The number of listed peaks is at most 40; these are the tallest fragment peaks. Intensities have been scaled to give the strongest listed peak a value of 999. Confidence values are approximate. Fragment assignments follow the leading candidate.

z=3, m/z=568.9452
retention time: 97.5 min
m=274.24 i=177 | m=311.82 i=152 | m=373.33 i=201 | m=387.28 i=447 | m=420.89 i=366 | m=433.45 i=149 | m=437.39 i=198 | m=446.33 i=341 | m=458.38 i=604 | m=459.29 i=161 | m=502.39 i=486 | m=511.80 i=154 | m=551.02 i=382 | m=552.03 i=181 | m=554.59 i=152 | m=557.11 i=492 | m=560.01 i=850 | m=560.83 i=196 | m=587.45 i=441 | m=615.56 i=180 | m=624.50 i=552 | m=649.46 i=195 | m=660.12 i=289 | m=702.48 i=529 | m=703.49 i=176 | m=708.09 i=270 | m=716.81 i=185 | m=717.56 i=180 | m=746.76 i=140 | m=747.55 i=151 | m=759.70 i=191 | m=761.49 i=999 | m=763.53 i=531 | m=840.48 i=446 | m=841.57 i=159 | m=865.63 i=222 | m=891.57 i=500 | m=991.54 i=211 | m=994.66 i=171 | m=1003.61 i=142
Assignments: y2 +VR at 274.24, y3 +I at 387.28, y4 +A at 458.38, y5 +E at 587.45, y6 +D at 702.48, y7 +Y at 865.63, y7++ at 433.45, y8 +E at 994.66, b7 at 840.48, b7++ at 420.89, b8 +Y at 1003.61, b8++ at 502.39, b9++ +D at 560.01, b10++ +E at 624.50, b11++ +A at 660.12, b9-H2O++ at 551.02, b10-H2O++ at 615.56, y12++ or b12++ at 716.81, y4 isotope at 459.29, y6 isotope at 703.49, b7 isotope at 841.57
Best hit: [Delta:H(2)C(2)]-VFEHTAEYDEAIVR (55%)
Precursor neutral mass: 1703.814 Da

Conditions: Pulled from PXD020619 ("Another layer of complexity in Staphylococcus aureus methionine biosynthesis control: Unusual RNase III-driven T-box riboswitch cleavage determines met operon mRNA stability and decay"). In terms of species, the sample is from Staphylococcus aureus subsp. aureus str. Newman. Enzymatic digestion was performed using trypsin. Fragmentation mode: CID. MS2 resolution: low (0.5 m/z tolerance).